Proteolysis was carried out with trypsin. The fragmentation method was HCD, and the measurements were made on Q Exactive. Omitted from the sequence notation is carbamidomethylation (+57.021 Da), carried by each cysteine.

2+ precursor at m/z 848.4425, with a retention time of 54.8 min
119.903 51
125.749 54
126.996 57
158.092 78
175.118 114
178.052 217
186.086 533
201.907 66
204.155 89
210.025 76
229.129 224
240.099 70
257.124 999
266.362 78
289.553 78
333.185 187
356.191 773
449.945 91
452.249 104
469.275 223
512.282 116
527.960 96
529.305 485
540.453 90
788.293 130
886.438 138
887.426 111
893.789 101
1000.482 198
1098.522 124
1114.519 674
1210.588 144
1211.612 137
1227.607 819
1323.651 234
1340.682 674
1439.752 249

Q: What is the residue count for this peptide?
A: Peptide length = 16 residues.

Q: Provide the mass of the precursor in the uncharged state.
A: A neutral mass of 1694.870 Da follows from (m/z − 1.00728) × 2.

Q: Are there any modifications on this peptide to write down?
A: No, none to report.

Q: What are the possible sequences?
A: NAAVILNNNNEPVGTR (prob. 99%)

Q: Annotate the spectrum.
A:
257.124 → b3
1227.607 → y11
356.191 → b4
1114.519 → y10
1340.682 → y12
186.086 → b2
529.305 → y5
1439.752 → y13
1323.651 → y12-NH3
229.129 → a3
469.275 → b5
1000.482 → y9
333.185 → y3
886.438 → y8
512.282 → y5-NH3
175.118 → y1
452.249 → b5-NH3
158.092 → a2
240.099 → b3-NH3

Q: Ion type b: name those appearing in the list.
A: b2, b3, b4 and b5.

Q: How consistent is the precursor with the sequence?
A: The error is +0.3 ppm relative to the theoretical m/z of 848.4423.